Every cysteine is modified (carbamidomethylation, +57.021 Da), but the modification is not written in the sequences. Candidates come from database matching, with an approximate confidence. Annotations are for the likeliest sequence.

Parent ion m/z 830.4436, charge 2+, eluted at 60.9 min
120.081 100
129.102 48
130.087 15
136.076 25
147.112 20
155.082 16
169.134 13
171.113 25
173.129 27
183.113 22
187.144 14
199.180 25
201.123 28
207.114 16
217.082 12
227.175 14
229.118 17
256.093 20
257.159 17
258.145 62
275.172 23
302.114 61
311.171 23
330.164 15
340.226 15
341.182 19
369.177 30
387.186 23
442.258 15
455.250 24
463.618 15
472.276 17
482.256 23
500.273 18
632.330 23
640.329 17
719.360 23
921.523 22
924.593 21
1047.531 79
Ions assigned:
- y1-18, 129.102
- y1-17, 130.087
- y1, 147.112
- b2, 171.113
- y2-18, 257.159
- y2-17, 258.145
- y2, 275.172
- b4-18, 369.177
- b4, 387.186
- a5, 472.276
- b5-18, 482.256
- b5, 500.273
- y5, 632.330
- y6, 719.360
- y9, 1047.531
Possible sequences:
1. LGTDLLSQLSLEDQK 99%
Chemical formula: C71H122N18O27; Precursor mass error: -0.0 ppm; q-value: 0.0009; Species: Mus musculus; Observed mass: 1658.873 Da

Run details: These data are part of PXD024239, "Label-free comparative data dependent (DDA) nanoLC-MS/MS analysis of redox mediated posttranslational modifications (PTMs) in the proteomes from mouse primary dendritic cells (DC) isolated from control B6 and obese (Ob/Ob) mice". Sampled organism(s): Mus musculus. Protein digestion was performed with trypsin. Acquisition instrument: Q Exactive HF.